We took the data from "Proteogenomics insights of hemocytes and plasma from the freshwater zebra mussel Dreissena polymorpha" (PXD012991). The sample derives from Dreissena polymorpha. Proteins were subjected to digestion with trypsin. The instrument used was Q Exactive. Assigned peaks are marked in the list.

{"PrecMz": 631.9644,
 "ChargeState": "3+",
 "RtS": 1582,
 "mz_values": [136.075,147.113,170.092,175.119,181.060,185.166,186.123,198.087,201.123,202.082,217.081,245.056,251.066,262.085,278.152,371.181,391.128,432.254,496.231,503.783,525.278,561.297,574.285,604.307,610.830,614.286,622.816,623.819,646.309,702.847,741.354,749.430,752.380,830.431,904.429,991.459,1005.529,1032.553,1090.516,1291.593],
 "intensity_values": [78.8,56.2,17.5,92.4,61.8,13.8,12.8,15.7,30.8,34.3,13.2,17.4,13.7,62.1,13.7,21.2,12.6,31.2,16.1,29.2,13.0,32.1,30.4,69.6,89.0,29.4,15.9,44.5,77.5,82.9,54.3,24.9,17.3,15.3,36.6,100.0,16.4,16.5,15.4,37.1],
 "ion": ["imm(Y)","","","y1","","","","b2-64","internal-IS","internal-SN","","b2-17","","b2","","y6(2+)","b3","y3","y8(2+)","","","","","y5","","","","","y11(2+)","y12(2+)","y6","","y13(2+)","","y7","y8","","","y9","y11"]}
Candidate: NM(ox)EVISNVSYHGDKER
Match confidence: secure, 99%
Elemental formula: C78H124N24O29S
Bonds covered: 11 of 15
Measured neutral mass: 1892.871 Da